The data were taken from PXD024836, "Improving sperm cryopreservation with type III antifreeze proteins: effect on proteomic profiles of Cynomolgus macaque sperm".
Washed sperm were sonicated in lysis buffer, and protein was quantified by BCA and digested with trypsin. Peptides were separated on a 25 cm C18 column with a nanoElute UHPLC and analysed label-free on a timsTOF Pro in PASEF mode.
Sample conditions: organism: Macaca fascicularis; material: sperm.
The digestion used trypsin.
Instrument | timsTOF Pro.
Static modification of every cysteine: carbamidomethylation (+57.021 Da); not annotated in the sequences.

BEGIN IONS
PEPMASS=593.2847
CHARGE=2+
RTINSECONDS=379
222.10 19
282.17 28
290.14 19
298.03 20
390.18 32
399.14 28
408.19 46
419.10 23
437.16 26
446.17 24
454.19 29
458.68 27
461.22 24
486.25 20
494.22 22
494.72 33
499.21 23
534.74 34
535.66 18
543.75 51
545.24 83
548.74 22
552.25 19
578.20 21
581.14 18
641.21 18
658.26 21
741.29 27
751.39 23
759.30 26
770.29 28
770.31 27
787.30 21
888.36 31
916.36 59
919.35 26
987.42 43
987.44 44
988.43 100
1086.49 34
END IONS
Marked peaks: y3 +CTK 408.19; y4 +H 545.24; y6 +MQ(-nh3) 787.30; y7 +T 888.36; y8 +V 987.44; y8++ 494.22; y9 +V 1086.49; y9++ 543.75; y3-H2O 390.18; y6-NH3 770.29; y9-H2O++ 534.74
Peptide call: VVVTMQ(-nh3)HCTK (favoured)
Neutral mass: 1184.555 Da